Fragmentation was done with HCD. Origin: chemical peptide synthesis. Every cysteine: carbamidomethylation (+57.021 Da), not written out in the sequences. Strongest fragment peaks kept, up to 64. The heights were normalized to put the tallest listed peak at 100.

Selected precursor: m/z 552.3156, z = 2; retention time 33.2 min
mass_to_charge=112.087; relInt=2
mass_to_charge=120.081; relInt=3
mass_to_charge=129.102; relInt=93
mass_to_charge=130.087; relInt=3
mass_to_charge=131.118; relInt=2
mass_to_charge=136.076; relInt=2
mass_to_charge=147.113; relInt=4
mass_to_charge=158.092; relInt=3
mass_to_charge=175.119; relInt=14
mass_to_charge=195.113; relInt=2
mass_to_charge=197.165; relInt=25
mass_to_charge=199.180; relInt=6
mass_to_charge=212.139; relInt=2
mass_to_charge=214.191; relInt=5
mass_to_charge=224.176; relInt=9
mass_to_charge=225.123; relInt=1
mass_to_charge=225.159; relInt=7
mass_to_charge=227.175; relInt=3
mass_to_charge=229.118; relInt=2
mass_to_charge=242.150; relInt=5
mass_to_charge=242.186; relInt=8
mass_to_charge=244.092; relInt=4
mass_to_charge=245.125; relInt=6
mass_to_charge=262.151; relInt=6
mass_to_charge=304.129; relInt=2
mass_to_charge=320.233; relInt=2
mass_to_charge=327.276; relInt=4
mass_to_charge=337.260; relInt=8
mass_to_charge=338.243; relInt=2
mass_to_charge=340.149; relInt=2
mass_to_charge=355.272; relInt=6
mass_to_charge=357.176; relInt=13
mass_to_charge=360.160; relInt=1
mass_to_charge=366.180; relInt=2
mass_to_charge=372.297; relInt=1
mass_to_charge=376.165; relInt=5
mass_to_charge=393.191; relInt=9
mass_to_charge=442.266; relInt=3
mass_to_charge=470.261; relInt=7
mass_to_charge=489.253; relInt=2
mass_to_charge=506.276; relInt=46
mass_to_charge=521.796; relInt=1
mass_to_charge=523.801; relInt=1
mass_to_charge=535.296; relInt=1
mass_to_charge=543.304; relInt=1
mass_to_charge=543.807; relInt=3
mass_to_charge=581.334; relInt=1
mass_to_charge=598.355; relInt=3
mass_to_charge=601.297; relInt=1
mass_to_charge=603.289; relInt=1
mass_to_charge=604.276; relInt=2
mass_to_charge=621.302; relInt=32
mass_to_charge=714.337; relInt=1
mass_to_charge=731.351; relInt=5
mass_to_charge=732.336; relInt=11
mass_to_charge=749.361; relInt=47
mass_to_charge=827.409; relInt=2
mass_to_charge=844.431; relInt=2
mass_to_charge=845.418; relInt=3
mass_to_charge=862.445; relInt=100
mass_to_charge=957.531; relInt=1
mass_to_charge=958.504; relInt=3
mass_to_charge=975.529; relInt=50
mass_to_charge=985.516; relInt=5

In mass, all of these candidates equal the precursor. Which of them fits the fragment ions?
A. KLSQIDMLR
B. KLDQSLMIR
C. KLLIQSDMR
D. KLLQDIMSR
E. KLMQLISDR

KLLQDIMSR, listed as D.

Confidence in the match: 0.99
Matched peaks:
R-NH3 immonium	112.087
y1-NH3	158.092
y1	175.119
LL-CO internal	199.180
a2	214.191
b2-H2O	224.176
b2-NH3	225.159
LL internal	227.175
DI internal	229.118
LQ internal	242.150
b2	242.186
QD internal	244.092
y2-NH3	245.125
y2	262.151
a3	327.276
b3-H2O	337.260
b3-NH3	338.243
b3	355.272
LQD internal	357.176
DIM internal	360.160
y6-H2O^2	366.180
y3-NH3	376.165
y3	393.191
LLQD internal	470.261
y4-NH3	489.253
y4	506.276
precursor-NH3^2	543.807
b5-NH3	581.334
b5	598.355
y5-H2O	603.289
y5-NH3	604.276
y5	621.302
y6-H2O	731.351
y6-NH3	732.336
y6	749.361
y7-H2O	844.431
y7-NH3	845.418
y7	862.445
y8-NH3	958.504
y8	975.529